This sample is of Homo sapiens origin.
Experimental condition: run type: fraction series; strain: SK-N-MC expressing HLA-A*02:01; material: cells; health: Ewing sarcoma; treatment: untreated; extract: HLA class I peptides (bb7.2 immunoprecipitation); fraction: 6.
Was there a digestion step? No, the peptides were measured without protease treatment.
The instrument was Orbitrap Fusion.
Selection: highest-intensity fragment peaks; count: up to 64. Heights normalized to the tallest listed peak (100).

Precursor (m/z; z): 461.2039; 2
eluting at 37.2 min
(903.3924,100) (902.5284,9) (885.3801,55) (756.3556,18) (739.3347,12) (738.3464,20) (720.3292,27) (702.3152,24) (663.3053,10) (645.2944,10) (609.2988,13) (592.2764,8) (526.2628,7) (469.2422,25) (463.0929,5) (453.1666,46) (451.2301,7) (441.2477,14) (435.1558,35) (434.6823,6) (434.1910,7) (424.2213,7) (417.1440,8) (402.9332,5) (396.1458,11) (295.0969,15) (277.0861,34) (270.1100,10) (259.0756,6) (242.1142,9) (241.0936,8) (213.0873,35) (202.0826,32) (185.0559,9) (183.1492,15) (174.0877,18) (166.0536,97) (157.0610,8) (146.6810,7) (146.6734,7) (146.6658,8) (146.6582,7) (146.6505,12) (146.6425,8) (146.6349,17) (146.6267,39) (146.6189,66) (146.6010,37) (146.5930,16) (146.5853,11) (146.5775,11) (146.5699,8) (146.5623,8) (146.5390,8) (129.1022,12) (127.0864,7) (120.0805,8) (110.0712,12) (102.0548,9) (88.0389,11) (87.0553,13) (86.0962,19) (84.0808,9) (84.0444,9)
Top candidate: NSGPLGTEM[+15.9949]
P(correct): 99%
Modifications: oxidation on M9 | Formula: C36H60N10O16S | Mass error: +2.5 ppm | Backbone bonds with an ion: 6 of 8 | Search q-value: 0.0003 | Protein: Serine/arginine repetitive matrix protein 2 (SRRM2, Q9UQ35) | Taxon: Homo sapiens | Neutral mass: 920.393 Da | Stretches of unproven order: N1-S2, P4-L5
Peak identities: {"166.0536": "y(1)", "295.0969": "y(2)", "396.1458": "y(3)", "453.1666": "y(4)", "663.3053": "y(6)", "720.3292": "y(7)", "202.0826": "b(2)", "469.2422": "b(5)", "526.2628": "b(6)", "756.3556": "b(8)", "277.0861": "y(2)-H2O", "435.1558": "y(4)-H2O", "645.2944": "y(6)-H2O", "702.3152": "y(7)-H2O", "185.0559": "b(2)-NH3", "241.0936": "b(3)-H2O", "451.2301": "b(5)-H2O", "609.2988": "b(7)-H2O", "738.3464": "b(8)-H2O", "739.3347": "b(8)-NH3", "87.0553": "a(1)", "174.0877": "a(2)", "441.2477": "a(5)", "242.1142": "SGP internal", "84.0444": "Imm-E-H2O", "86.0962": "Imm-L/I", "102.0548": "Imm-E"}